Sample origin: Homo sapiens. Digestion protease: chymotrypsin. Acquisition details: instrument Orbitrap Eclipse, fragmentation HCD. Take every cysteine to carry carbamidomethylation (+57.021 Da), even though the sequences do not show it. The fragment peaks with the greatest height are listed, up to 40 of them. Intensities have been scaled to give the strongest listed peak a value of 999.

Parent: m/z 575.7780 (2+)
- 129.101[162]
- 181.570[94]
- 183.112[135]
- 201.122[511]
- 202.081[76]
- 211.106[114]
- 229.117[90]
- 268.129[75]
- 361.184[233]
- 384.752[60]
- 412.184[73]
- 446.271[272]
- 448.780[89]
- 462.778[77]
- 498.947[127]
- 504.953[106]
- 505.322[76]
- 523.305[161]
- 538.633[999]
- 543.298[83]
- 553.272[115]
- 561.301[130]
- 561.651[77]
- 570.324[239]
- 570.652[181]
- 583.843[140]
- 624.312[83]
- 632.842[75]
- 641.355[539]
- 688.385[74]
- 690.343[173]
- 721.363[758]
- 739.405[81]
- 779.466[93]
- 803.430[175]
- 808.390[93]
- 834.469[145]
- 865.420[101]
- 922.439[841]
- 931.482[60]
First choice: EVGGSPANTRY, almost certain
Modifications: none | Molecular formula: C48H75N15O18 | Precursor error: -0.0 ppm | Explained intensity: 41% | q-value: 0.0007 | Measured neutral mass: 1149.541 Da | Residues the ladder does not order: E1-V2, N8-Y11
Ion assignments:
- 129.101[162] [unassigned]
- 181.570[94] [unassigned]
- 183.112[135] [unassigned]
- 201.122[511] [a2]
- 202.081[76] [internal GGS]
- 211.106[114] [b2-H2O]
- 229.117[90] [b2]
- 268.129[75] [b3-H2O]
- 361.184[233] [y6++]
- 384.752[60] [unassigned]
- 412.184[73] [b5-H2O]
- 446.271[272] [unassigned]
- 448.780[89] [unassigned]
- 462.778[77] [unassigned]
- 498.947[127] [unassigned]
- 504.953[106] [unassigned]
- 505.322[76] [unassigned]
- 523.305[161] [unassigned]
- 538.633[999] [unassigned]
- 543.298[83] [unassigned]
- 553.272[115] [y4]
- 561.301[130] [unassigned]
- 561.651[77] [unassigned]
- 570.324[239] [unassigned]
- 570.652[181] [unassigned]
- 583.843[140] [unassigned]
- 624.312[83] [y5]
- 632.842[75] [unassigned]
- 641.355[539] [unassigned]
- 688.385[74] [unassigned]
- 690.343[173] [unassigned]
- 721.363[758] [y6]
- 739.405[81] [unassigned]
- 779.466[93] [unassigned]
- 803.430[175] [unassigned]
- 808.390[93] [y7]
- 834.469[145] [unassigned]
- 865.420[101] [y8]
- 922.439[841] [y9]
- 931.482[60] [unassigned]